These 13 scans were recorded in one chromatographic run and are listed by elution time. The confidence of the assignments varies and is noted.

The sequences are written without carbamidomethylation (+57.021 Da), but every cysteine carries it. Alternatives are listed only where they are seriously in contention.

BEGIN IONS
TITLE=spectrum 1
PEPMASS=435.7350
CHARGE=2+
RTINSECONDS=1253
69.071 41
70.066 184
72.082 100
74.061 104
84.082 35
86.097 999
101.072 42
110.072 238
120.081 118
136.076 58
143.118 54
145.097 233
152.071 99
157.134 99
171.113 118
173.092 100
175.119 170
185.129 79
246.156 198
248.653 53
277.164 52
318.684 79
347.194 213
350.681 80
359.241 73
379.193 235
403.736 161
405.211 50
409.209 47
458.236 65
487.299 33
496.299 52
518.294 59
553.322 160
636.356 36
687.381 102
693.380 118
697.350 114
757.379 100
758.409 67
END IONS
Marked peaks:
86.10 imm. L/I
110.07 imm. H
379.19 y7++
347.19 y7-CH4SO++
246.16 y2
175.12 y1
403.74 p-CH4SO++
553.32 y5
171.11 b2
693.38 y7-CH4SO
757.38 y7
157.13 internal LA-CO
350.68 y6++
185.13 internal LA
318.68 y6-CH4SO++
359.24 y3
143.12 a2
248.65 y4++
277.16 y5++
496.30 y4
636.36 y6-CH4SO
Top hit: IGM[Oxidation]GHLAR
Certainty: 0.99
Mods: oxidation on M3 | Intensity explained: 67% | Residues whose order the peaks leave open: none

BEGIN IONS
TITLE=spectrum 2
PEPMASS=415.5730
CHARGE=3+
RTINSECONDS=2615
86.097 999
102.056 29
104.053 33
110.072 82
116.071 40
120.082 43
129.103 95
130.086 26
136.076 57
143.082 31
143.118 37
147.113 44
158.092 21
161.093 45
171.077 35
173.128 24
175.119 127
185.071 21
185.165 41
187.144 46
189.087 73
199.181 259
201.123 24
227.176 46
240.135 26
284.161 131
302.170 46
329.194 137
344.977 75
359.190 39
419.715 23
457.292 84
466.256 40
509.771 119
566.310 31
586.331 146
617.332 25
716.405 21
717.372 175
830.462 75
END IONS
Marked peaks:
86.10 imm. L/I
199.18 a2
717.37 y6
586.33 y5
329.19 y3
284.16 internal LST-H2O
175.12 y1
509.77 y9++
457.29 y4
830.46 y7
189.09 internal ST
302.17 internal LST
227.18 b2
161.09 internal ST-CO
466.26 y8++
359.19 y6++
171.08 internal ST-H2O
104.05 imm. M
566.31 y10++
102.06 imm. E
173.13 internal LS-CO
201.12 internal LS
158.09 y1-NH3
Top hit: LLSTLMEKPGR
Certainty: 0.99
Mods: none | Intensity explained: 79% | Residues whose order the peaks leave open: P9-G10

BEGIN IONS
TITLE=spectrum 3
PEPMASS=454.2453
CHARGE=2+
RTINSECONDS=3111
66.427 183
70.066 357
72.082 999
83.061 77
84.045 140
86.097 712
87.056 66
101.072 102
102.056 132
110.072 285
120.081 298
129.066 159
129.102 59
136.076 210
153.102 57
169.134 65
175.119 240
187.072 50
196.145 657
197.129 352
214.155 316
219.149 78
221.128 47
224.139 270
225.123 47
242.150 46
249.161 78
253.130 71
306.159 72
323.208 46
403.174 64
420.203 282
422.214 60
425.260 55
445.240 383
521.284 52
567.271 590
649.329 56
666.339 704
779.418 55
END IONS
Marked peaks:
72.08 imm. V
86.10 imm. L/I
666.34 y5
567.27 y4
445.24 p-H2O++
214.16 a2
120.08 imm. F
420.20 y3
224.14 b2-H2O
175.12 y1
84.05 imm. Q-NH3
101.07 a1
306.16 y2
87.06 imm. N
403.17 y3-NH3
779.42 y6
225.12 b2-NH3
323.21 b3-H2O
242.15 b2
Top hit: QIVFNMR
Certainty: 0.99
Mods: none | Intensity explained: 63% | Residues whose order the peaks leave open: none

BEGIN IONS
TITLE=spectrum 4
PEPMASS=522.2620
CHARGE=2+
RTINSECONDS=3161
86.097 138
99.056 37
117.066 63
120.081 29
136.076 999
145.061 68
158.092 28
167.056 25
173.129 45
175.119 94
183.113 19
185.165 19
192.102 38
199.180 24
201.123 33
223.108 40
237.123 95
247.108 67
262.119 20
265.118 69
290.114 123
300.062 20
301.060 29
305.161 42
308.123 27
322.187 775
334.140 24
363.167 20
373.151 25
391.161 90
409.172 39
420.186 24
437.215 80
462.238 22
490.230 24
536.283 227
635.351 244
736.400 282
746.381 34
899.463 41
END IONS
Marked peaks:
136.08 imm. Y
322.19 y2
736.40 y6
635.35 y5
536.28 y4
290.11 b3-H2O
237.12 internal YT-CO
175.12 y1
391.16 b4-H2O
437.22 y3
265.12 internal YT
145.06 b2
247.11 internal YT-H2O
117.07 a2
173.13 internal TV-CO
305.16 y2-NH3
899.46 y7
409.17 b4
201.12 internal TV
120.08 imm. F
158.09 y1-NH3
308.12 b3
420.19 y3-NH3
490.23 b5-H2O
183.11 internal TV-H2O
Top hit: GSYTVVDFR
Certainty: 0.99
Mods: none | Intensity explained: 88% | Residues whose order the peaks leave open: G1-S2

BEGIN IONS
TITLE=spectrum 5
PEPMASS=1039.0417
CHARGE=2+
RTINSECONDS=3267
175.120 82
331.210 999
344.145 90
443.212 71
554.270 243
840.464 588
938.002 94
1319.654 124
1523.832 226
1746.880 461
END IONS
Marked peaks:
331.21 y3
840.46 y16++
1746.88 b17
554.27 b5
1523.83 y15
175.12 y1
Top hit: ANPDRPAQGAVIEAQLDVGR
Certainty: 0.90
Mods: none | Intensity explained: 87% | Residues whose order the peaks leave open: A1-D4, P6-D17, V18-G19

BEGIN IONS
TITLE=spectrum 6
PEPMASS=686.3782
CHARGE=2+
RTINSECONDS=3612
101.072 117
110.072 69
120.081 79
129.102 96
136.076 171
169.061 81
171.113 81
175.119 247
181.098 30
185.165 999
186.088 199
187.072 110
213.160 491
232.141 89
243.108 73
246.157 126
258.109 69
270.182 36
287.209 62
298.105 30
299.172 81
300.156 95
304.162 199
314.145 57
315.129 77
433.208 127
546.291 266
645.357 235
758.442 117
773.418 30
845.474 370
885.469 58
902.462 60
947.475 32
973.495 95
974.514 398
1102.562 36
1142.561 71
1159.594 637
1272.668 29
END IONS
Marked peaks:
185.17 a2
1159.59 y10
213.16 b2
974.51 y8
845.47 y7
546.29 y4
175.12 y1
645.36 y5
186.09 internal GQ
304.16 y2
433.21 y3
101.07 imm. Q
758.44 y6
299.17 internal LGQ
171.11 internal LG
315.13 internal GQE
1142.56 y10-NH3
258.11 internal QE
270.18 b3
1102.56 y9
1272.67 y11
Top hit: VLGQESLVLEER
Certainty: 0.99
Mods: none | Intensity explained: 77% | Residues whose order the peaks leave open: none

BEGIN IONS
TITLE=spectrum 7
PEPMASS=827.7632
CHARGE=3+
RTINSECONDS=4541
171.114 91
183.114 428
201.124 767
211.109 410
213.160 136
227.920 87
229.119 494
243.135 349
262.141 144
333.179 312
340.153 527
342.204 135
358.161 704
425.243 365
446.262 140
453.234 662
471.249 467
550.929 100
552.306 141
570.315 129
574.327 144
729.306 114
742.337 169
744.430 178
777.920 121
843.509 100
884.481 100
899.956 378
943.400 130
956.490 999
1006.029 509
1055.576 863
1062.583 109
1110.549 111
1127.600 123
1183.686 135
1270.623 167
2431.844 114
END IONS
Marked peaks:
956.49 y17++
1055.58 y10
201.12 a2
358.16 b3
453.23 b4-H2O
340.15 b3-H2O
1006.03 y18++
229.12 b2
471.25 b4
211.11 b2-H2O
899.96 y16++
243.14 internal EL
333.18 y3
744.43 y7
574.33 y5
262.14 y2
552.31 b5-H2O
446.26 y4
213.16 internal LV
1183.69 y11
342.20 internal VEL
570.32 b5
777.92 y14++
1062.58 y19++
843.51 y8
171.11 internal VA
Top hit: EVELVIEDDQQKPDVAVQIADK
Certainty: 0.99
Mods: none | Intensity explained: 82% | Residues whose order the peaks leave open: E1-V2, E7-D8, D9-Q11, P13-D14, A16-V17, D21-K22

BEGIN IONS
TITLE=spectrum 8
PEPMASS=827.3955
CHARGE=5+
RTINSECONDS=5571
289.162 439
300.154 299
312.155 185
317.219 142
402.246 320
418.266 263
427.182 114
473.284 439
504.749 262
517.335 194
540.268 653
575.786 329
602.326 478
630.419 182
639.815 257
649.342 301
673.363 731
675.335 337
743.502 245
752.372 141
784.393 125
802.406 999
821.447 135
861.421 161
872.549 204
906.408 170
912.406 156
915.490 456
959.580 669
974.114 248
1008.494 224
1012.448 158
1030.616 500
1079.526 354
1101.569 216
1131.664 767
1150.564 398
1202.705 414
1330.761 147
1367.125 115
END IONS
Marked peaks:
802.41 y8
673.36 y7
602.33 y6
915.49 y9
289.16 y3
473.28 y5
402.25 y4
300.15 b3
1101.57 y10
312.16 internal DPV
784.39 y8-H2O
427.18 internal DPVD
Top hit: AIDPVDSPDDHVIDTPHTADRNETYGSLWIEAEALGGR
Certainty: 0.60
Likely co-fragmented peptide: AIHQQAPDFAAQATASEILVTGIK, 3+, precursor 827.44. Ions: y3 317.22, y4 418.27, y5 517.34, y6 630.42, b6 649.34, y7 743.50, b8 861.42, y8 872.55, y9 959.58, b9 1008.49, y10 1030.62, b10 1079.53, y11 1131.66, b11 1150.56, y12 1202.71, y13 1330.76

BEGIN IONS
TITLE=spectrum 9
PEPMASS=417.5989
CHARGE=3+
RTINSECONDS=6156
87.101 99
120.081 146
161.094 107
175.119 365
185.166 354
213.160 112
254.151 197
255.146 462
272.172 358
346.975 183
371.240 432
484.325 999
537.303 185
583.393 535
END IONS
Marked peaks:
484.33 y4
583.39 y5
255.15 y2-NH3
371.24 y3
175.12 y1
272.17 y2
185.17 internal VL-CO
254.15 internal PGV
537.30 b6-H2O
213.16 internal VL
161.09 a2
Top hit: TSLPGVLVLVPR
Certainty: 0.90
Mods: none | Intensity explained: 91% | Residues whose order the peaks leave open: T1-L7

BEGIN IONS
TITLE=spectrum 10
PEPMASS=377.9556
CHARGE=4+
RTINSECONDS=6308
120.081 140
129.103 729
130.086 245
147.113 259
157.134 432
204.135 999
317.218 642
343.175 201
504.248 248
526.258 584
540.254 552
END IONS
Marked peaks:
204.14 y2
129.10 y1-H2O
317.22 y3
540.25 b10++
147.11 y1
130.09 y1-NH3
Top hit: HTVSLDDDVPLIGK
Certainty: 0.90
Mods: none | Intensity explained: 68% | Residues whose order the peaks leave open: H1-P10

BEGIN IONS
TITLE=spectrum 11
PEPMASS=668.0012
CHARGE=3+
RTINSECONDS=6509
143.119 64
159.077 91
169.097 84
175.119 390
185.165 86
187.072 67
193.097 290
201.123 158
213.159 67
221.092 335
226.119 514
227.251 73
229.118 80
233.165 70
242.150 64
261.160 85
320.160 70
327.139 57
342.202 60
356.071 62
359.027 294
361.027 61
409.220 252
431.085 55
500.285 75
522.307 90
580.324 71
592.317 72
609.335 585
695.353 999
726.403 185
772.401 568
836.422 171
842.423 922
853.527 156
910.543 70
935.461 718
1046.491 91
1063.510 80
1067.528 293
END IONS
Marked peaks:
695.35 b5
842.42 b6
935.46 y7
609.34 y5
772.40 y6
226.12 internal PQ
175.12 y1
1067.53 b8
409.22 y3
201.12 internal SI
1046.49 y8-NH3
522.31 y4
261.16 internal LF
1063.51 y8
592.32 y5-NH3
580.32 b4
233.17 internal LF-CO
Top hit: RLFYDFPQYYSIFSR
Certainty: 0.99
Mods: none | Intensity explained: 69% | Residues whose order the peaks leave open: R1-Y4, F13-S14

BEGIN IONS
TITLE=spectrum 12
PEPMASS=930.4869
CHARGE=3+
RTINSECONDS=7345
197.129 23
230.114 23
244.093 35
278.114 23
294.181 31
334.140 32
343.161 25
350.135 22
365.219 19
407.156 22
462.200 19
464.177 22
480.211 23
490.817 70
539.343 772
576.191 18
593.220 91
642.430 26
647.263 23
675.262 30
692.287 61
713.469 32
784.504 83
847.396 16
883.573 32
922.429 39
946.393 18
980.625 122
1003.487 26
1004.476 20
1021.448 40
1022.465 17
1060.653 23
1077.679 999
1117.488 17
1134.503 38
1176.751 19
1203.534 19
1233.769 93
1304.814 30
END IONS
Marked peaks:
1077.68 y11
539.34 y11++
980.63 y10
1233.77 y13
593.22 b5
784.50 y8
490.82 y10++
692.29 b6
1134.50 b11
244.09 internal NE
713.47 y7
883.57 y9
294.18 internal VPP
675.26 b6-NH3
1304.81 y14
642.43 y6
343.16 internal NEV
278.11 internal YN
1060.65 y11-NH3
197.13 internal VP
230.11 internal TAG
464.18 b4
350.14 b3
407.16 internal YNE
1203.53 b12-H2O
1176.75 y12
365.22 internal PPVA
576.19 b5-NH3
946.39 b9-H2O
1117.49 b11-NH3
Top hit: DAYNEVGSQGISYTAGVPPVAAAILVAR
Certainty: 0.99
Mods: none | Intensity explained: 92% | Residues whose order the peaks leave open: D1-Y3, G7-I11, S12-T14, A23-R28

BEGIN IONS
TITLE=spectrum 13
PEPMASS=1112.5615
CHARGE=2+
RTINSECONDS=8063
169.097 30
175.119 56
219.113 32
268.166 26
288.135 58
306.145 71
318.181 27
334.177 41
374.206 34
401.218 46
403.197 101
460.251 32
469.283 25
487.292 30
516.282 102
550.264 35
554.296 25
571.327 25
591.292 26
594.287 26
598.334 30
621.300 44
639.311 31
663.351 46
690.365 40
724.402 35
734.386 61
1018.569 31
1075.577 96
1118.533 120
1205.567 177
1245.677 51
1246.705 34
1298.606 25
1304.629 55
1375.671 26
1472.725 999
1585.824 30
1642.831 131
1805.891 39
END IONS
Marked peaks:
1472.73 y14
1205.57 y11
1642.83 y16
1118.53 y10
306.15 b3
734.39 b7-H2O
288.14 b3-H2O
175.12 y1
1304.63 y12
401.22 b4-H2O
621.30 b6-H2O
334.18 internal LYG
690.37 y6
1805.89 y17
460.25 y4
219.11 b2
639.31 b6
169.10 internal PA
591.29 y5
1375.67 y13
268.17 internal GLP
594.29 y11-H2O++
Top hit: FASLYGLPAVSPMAEVMGLDR
Certainty: 0.99
Mods: none | Intensity explained: 73% | Residues whose order the peaks leave open: F1-A2, P12-E15, G18-D20

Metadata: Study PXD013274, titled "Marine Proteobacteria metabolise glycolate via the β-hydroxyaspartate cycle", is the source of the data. Sample from Paracoccus denitrificans PD1222. Recorded for this sample: strain: PD1222; material: cells; time: mid-exponential phase; extract: SDS lysate, tryptic peptides (SP3). Enzymatic digestion was performed using trypsin. Tandem mass spectra were obtained on Q Exactive.